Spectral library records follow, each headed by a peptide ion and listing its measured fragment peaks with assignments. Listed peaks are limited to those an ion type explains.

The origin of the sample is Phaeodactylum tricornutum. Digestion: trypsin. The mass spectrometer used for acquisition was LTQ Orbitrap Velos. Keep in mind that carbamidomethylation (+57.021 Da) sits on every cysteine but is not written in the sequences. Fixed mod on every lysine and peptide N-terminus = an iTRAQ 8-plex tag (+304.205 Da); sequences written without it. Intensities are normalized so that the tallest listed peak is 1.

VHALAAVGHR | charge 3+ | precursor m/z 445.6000
110.071 = 0.268 = Imm-H / 157.097 = 0.057 = internal-VG / 157.133 = 0.023 = internal-AL-CO / 175.119 = 0.121 = y1 / 185.128 = 0.030 = internal-AL / 209.103 = 0.026 = internal-HA / 271.172 = 0.860 = b2^2+ / 295.154 = 0.026 = y2-NH3 / 305.674 = 0.033 = y6^2+ / 306.690 = 1.000 = b3^2+
362.215 = 0.025 = y7^2+ / 363.232 = 0.515 = b4^2+ / 369.200 = 0.185 = y3 / 397.735 = 0.063 = y8^2+ / 398.751 = 0.495 = b5^2+ / 404.278 = 0.345 = b1 / 434.271 = 0.209 = b6^2+ / 439.602 = 0.074 = parent-H2O^3+ / 439.930 = 0.090 = parent-NH3^3+ / 466.265 = 0.157 = y9^2+
468.268 = 0.182 = y4 / 539.305 = 0.407 = y5 / 541.337 = 0.096 = b2 / 610.342 = 0.665 = y6 / 612.376 = 0.062 = b3 / 723.426 = 0.427 = y7 / 794.464 = 0.295 = y8
P(correct): 0.99

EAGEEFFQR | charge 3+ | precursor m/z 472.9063
101.071 = 0.046 = Imm-Q / 102.055 = 0.622 = Imm-E / 129.066 = 0.052 = internal-AG / 159.076 = 0.074 = internal-GE-CO / 175.119 = 0.307 = y1 / 187.071 = 0.222 = internal-GE / 225.626 = 0.027 = y3^2+ / 241.082 = 0.057 = internal-EE-H2O / 249.123 = 0.048 = internal-EF-CO / 258.108 = 0.052 = internal-AGE
259.094 = 0.035 = internal-EE / 267.149 = 0.059 = internal-FF-CO / 276.134 = 0.071 = internal-FQ / 277.119 = 0.029 = internal-EF / 286.151 = 0.161 = y2-NH3 / 295.143 = 0.027 = internal-FF / 299.160 = 0.035 = y4^2+ / 303.177 = 0.266 = y2 / 316.113 = 0.049 = internal-GEE / 406.257 = 0.069 = a1
433.217 = 0.102 = y3-NH3 / 434.251 = 1.000 = b1 / 450.246 = 0.661 = y3 / 477.292 = 0.060 = a2 / 487.275 = 0.041 = b2-H2O / 505.288 = 0.315 = b2 / 544.296 = 0.061 = b3-H2O / 562.310 = 0.478 = b3 / 580.289 = 0.051 = y4-NH3 / 597.314 = 0.909 = y4
663.357 = 0.111 = a4 / 691.351 = 0.440 = b4 / 708.346 = 0.162 = y5-H2O / 709.338 = 0.057 = y5-NH3 / 726.357 = 0.624 = y5 / 792.403 = 0.058 = a5 / 820.394 = 0.474 = b5 / 837.391 = 0.041 = y6-H2O / 855.399 = 0.096 = y6 / 894.412 = 0.043 = y7-H2O
895.399 = 0.035 = y7-NH3 / 912.421 = 0.149 = y7 / 967.464 = 0.150 = b6 / 983.454 = 0.065 = y8
P(correct): 0.99